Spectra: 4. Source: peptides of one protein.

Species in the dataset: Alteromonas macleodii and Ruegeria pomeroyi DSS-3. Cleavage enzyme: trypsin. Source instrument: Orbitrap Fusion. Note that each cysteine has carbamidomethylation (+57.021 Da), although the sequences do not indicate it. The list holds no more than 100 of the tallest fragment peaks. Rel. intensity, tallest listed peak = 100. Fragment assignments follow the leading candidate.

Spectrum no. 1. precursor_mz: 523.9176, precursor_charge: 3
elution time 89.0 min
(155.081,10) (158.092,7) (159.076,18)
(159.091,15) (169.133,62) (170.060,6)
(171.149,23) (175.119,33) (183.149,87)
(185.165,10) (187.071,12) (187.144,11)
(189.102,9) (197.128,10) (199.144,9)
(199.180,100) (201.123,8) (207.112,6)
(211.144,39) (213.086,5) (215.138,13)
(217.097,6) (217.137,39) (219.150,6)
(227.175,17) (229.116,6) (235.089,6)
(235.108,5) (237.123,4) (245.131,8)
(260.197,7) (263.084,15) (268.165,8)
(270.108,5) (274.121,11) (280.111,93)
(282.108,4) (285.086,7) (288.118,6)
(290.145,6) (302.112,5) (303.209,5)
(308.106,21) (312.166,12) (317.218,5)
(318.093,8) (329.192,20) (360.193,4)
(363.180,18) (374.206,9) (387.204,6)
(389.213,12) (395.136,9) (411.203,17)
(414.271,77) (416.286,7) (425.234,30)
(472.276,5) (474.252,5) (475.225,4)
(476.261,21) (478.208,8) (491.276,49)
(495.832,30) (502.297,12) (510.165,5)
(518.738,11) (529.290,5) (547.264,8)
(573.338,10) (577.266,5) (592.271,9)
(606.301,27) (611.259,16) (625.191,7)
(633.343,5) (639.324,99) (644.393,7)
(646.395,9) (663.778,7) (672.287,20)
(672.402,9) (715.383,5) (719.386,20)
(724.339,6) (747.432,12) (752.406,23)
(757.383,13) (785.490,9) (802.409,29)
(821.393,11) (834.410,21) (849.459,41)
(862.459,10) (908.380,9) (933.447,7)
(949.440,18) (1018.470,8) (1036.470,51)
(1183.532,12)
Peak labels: y2 +RK (303.209); y4 +GM (491.276); y5 +D (606.301); y6 +L (719.386); y6++ (360.193); y7 +D (834.410); y8 +D (949.440); y8++ (475.225); y9 +S (1036.470); y9++ (518.738); y10 +F (1183.532); y10++ (592.271); y11++ +C (672.287); b2 +LI (227.175); b3 +C (387.204); y4-NH3 (474.252); y9-H2O (1018.470); y11-NH3++ (663.778); a2 (199.180); internal-SDD (318.093); internal-CFS (395.136); internal-CFSD (510.165)
Proposed sequence: LICFSDDLDGMRK
Estimated confidence: 0.99
Another precursor seems to contribute: LMSWDPGLK, charge 2, m/z 523.77; its peaks: b2 (245.131); y2 (260.197); y3 (317.218); y4 (414.271); y7 (802.409); y8 (933.447)

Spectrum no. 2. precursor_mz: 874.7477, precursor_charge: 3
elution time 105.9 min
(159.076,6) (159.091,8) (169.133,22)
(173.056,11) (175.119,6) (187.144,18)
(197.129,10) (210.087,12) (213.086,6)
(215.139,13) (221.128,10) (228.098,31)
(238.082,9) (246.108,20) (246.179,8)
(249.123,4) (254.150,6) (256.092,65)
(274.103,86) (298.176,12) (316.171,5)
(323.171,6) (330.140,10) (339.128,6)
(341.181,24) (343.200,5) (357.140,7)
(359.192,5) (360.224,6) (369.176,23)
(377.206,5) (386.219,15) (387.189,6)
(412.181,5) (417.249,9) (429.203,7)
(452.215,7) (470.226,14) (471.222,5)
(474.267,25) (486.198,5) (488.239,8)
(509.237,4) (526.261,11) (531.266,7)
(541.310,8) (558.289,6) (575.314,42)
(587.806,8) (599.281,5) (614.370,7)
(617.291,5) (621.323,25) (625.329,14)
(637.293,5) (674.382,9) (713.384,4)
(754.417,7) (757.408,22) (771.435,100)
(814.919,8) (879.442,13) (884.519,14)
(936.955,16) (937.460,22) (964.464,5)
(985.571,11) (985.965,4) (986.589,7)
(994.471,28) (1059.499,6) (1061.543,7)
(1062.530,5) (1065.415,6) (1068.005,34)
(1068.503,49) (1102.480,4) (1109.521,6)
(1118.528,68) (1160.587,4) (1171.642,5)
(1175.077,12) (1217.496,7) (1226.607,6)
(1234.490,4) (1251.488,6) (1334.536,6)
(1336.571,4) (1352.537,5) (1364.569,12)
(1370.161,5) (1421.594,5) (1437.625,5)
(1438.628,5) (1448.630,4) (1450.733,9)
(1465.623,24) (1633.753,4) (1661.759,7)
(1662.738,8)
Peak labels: y2 +VK (246.179); y3 +N (360.224); y4 +G (417.249); y5 +G (474.267); y6 +T (575.314); y7 +V (674.382); y8 +P (771.435); y8++ (386.219); y9 +L (884.519); y10 +T (985.571); y11 +W (1171.642); y14++ +GRE (757.408); y15++ +D (814.919); y16++ +E (879.442); y17++ +D (936.955); y18++ +D (994.471); y19++ +F (1068.005); y20++ +T (1118.528); y21++ +I (1175.077); b2 +DG (173.056); b3 +T (274.103); b4 +I (387.189); b5 +T (488.239); y3-NH3 (343.200); y6-NH3 (558.289); y18-NH3++ (985.965); y19-NH3++ (1059.499); y20-H2O++ (1109.521); b3-H2O (256.092); b4-H2O (369.176); b5-H2O (470.226); b6-H2O (617.291); a3 (246.108); a4 (359.192); internal-GT (159.076); internal-PV-CO (169.133); internal-TI-CO (187.144); internal-PV (197.129); internal-TI (215.139); internal-TF-CO (221.128); internal-TF (249.123); internal-PVT (298.176); internal-TGGN (330.140); internal-PVTGGN (526.261); immonium W (159.091); y17++ iso1 (937.460); y19++ iso1 (1068.503)
Proposed sequence: DGTITFDDEDGREWTLPVTGGNVK
Estimated confidence: 0.99

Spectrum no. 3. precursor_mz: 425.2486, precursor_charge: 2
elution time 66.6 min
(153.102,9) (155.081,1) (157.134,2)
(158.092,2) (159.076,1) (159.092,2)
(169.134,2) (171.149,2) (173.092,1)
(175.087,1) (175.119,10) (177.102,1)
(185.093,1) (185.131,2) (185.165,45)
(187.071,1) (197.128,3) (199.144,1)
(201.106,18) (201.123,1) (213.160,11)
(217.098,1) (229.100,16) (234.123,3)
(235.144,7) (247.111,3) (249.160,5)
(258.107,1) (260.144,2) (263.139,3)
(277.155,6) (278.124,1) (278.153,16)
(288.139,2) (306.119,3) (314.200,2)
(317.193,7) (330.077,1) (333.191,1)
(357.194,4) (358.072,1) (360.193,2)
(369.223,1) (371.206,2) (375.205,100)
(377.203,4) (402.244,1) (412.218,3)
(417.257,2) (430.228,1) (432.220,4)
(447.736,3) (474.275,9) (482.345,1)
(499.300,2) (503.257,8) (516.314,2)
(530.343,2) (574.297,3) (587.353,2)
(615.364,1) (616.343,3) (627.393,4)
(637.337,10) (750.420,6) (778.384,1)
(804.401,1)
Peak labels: y2 +MK (278.153); y3 +P (375.205); y4 +V (474.275); y5 +Y (637.337); y6 +L (750.420); b2 +VL (213.160); y2-H2O (260.144); y3-H2O (357.194); a2 (185.165); internal-VP-CO (169.134); internal-VP (197.128); internal-PM-CO (201.106); internal-PM (229.100); internal-YV-CO (235.144); internal-LY-CO (249.160); internal-YV (263.139); internal-LY (277.155); internal-YVP (360.193)
Proposed sequence: VLYVPMK
Estimated confidence: 0.99
Another precursor seems to contribute: VVATTGMIADAAR, charge 3, m/z 425.90; its peaks: y1 (175.119); b2 (199.144); y3 (317.193); y4 (432.220); y5 (503.257); y6 (616.343); y8 (804.401)

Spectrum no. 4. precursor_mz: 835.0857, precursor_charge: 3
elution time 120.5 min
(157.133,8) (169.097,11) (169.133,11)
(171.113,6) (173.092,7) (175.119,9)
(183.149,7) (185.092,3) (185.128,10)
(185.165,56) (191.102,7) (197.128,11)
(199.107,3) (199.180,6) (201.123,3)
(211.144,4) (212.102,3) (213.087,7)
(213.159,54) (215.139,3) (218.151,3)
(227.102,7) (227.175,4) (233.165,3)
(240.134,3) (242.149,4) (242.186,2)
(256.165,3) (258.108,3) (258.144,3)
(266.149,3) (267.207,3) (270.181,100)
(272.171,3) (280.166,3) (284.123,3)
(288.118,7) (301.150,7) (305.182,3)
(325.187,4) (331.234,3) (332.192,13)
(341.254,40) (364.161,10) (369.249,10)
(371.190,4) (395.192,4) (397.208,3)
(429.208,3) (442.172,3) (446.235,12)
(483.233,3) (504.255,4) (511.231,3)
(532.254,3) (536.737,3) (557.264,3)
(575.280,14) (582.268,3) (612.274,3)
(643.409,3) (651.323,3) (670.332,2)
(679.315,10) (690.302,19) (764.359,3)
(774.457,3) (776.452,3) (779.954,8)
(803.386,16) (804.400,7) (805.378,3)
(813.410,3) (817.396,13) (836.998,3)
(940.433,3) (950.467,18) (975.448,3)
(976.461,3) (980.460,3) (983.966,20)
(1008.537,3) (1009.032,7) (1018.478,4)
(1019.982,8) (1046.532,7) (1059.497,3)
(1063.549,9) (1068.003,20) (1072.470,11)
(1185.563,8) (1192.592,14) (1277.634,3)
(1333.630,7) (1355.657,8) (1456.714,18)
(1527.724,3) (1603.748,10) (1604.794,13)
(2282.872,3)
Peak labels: y3 +GQK (332.192); y4 +N (446.235); y5 +E (575.280); y6 +D (690.302); y7 +L (803.386); y8 +F (950.467); y9 +L (1063.549); y10 +E (1192.592); y11 +Y (1355.657); y12 +T (1456.714); y13 +F (1603.748); y16++ +PEH (983.966); y18++ +PA (1068.003); b2 +VL (213.159); b3 +G (270.181); b4 +V (369.249); y2-NH3 (258.144); y4-NH3 (429.208); y5-H2O (557.264); y9-NH3 (1046.532); y16-NH3++ (975.448); y18-NH3++ (1059.497); a2 (185.165); a3 (242.186); a4 (341.254); internal-PA (169.097); internal-VP-CO (169.133); internal-LG (171.113); internal-VP (197.128); internal-PE-CO (199.107); internal-PE (227.102); internal-PAP (266.149); internal-GVPA (325.187); internal-PEH (364.161); internal-PAPE (395.192); internal-PEHF (511.231); internal-PAPEH (532.254); internal-PEHFT (612.274); internal-PAPEHF (679.315)
Proposed sequence: VLGVPAPEHFTYELFLDENGQK
Estimated confidence: 0.99

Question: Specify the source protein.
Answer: Lysine--tRNA ligase (lysS, Q5LW87, Ruegeria pomeroyi).

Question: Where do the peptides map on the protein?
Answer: LICFSDDLDGMRK (100-112), VLYVPMK (220-226), DGTITFDDEDGREWTLPVTGGNVK (232-255), VLGVPAPEHFTYELFLDENGQK (293-314).

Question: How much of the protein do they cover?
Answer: 12% coverage, from 66 of 548 residues.